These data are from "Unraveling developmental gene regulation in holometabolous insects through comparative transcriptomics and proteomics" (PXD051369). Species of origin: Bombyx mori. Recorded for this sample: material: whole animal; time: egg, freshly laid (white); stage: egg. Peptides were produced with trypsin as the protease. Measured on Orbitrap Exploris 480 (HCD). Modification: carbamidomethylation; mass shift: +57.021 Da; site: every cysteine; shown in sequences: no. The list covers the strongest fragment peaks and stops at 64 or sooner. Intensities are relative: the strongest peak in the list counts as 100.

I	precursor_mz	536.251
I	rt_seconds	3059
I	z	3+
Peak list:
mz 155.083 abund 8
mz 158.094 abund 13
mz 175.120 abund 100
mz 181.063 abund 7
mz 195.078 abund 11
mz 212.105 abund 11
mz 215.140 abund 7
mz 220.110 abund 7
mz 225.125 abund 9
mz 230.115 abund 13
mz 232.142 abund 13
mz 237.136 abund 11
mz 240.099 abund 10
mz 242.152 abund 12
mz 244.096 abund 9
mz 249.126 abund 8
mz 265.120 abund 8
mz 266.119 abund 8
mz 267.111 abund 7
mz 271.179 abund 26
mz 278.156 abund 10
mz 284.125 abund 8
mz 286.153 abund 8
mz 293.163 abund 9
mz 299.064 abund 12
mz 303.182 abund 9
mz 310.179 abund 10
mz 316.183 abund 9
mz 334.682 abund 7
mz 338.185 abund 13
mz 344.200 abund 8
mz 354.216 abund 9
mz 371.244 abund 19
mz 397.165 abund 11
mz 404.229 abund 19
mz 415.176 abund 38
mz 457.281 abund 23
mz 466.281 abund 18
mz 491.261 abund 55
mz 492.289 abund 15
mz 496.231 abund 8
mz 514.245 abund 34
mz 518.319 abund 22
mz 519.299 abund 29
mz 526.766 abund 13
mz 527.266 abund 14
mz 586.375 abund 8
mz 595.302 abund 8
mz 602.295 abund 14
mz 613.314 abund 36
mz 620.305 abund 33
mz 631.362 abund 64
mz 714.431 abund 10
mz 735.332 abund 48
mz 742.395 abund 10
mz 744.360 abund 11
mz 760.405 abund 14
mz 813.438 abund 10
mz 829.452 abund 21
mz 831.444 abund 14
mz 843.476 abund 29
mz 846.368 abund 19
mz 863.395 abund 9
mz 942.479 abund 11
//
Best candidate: SW(kyn)HVVMQDESTQR (85%)
Mods: oxidation to kynurenine on W2
Calculated monoisotopic mass: 1605.7206 Da
Bond coverage: 10 of 12
Measured neutral mass: 1605.731 Da
Assigned peaks: 158.094 y1-NH3 | 175.120 y1 | 212.105 internal TQ-H2O | 230.115 internal TQ | 237.136 internal HV | 244.096 internal QD | 286.153 y2-NH3 | 303.182 y2 | 397.165 b3-H2O | 404.229 y3 | 415.176 b3 | 491.261 y4 | 496.231 b4-H2O | 514.245 b4 | 595.302 b5-H2O | 602.295 y5-H2O | 613.314 b5 | 620.305 y5 | 735.332 y6 | 744.360 b6 | 846.368 y7-NH3 | 863.395 y7